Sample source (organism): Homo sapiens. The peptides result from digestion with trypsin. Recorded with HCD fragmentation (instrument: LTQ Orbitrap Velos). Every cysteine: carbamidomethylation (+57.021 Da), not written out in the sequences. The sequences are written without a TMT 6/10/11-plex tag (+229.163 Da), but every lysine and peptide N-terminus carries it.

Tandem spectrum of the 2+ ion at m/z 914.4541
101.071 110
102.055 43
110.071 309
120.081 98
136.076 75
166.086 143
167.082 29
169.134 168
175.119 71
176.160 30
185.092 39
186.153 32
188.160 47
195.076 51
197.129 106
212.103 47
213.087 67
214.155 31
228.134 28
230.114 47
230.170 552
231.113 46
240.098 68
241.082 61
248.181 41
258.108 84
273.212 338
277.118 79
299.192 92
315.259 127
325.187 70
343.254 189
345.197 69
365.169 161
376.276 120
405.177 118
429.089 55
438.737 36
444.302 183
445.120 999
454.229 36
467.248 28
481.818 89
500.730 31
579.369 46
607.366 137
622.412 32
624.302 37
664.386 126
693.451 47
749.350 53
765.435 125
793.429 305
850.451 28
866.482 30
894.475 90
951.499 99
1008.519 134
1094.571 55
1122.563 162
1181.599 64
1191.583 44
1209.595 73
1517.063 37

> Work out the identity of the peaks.
230.170: cleaved tag, 793.429: b_5, 343.254: b_1, 444.302: b_2, 1122.563: b_9, 166.086: y_1, 607.366: b_3, 1008.519: b_8, 315.259: a_1, 664.386: b_4, 765.435: a_5, 405.177: y_3-H2O, 101.071: immonium Q, 951.499: b_7, 120.081: immonium F, 894.475: b_6, 277.118: y_2-H2O, 136.076: immonium Y, 1209.595: b_10, 325.187: internal PVQ, 1181.599: a_10, 1094.571: a_9, 579.369: a_3, 1191.583: b_10-H2O, 102.055: immonium E, 454.229: internal PVQE, 866.482: a_6

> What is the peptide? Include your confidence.
- ITYGETGGNSPVQEF: 99%

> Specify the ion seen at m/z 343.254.
m/z 343.254 is identified as b_1, representing the first residue (I), charge 1+.

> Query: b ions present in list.
b1, b2, b3, b4, b5, b6, b7, b8, b9 and b10.

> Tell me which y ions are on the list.
y1.

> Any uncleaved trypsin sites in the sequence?
The peptide contains none.